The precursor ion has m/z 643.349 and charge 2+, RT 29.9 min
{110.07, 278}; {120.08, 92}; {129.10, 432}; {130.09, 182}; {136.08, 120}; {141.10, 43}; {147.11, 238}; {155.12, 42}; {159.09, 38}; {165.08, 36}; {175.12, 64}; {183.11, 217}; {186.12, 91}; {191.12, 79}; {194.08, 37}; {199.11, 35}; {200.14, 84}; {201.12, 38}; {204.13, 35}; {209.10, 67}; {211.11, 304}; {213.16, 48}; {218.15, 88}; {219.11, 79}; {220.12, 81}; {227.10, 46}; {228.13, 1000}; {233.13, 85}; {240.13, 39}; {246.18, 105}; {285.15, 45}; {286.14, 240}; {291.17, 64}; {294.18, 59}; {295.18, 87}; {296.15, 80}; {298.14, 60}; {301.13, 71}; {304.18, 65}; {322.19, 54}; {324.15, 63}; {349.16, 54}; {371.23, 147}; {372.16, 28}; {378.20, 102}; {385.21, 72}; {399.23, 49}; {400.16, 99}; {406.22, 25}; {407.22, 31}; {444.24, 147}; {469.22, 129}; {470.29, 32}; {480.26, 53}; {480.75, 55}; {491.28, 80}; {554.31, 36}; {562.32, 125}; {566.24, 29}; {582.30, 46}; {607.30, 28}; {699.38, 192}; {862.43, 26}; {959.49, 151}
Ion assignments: 110.07 (imm. H) | 129.10 (y1-H2O) | 130.09 (y1-NH3) | 136.08 (imm. Y) | 147.11 (y1) | 183.11 (int IS-H2O) | 186.12 (y2-H2O) | 200.14 (a2) | 201.12 (int IS) | 204.13 (y2) | 209.10 (int HA) | 211.11 (b2-NH3) | 228.13 (b2) | 291.17 (y3) | 301.13 (int YH) | 322.19 (int HAI) | 372.16 (int YHA) | 378.20 (y4) | 469.22 (int PYHA) | 491.28 (y5) | 562.32 (y6) | 582.30 (int PYHAI) | 699.38 (y7) | 959.49 (y9)
Best match: LNVPYHAISSGK, 99%
Mods: none
Elemental formula: C58H92N16O17
Monoisotopic mass: 1284.6826 Da
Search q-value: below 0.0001
Source protein: UDP-N-acetylglucosamine--N-acetylmuramyl-(pentapeptide) pyrophosphoryl-undecaprenol N-acetylglucosamine transferase (murG, A0A0B6AZZ7)
Organism: Priestia megaterium
Residues whose order the peaks leave open: L1-N2, P4-Y5

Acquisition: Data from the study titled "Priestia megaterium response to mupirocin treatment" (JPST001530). The sample is from Priestia megaterium NBRC 15308 = ATCC 14581. Sample details: strain: NBRC 15308 (ATCC 14581). Enzymatic digestion was performed using trypsin. Instrument used: Q Exactive.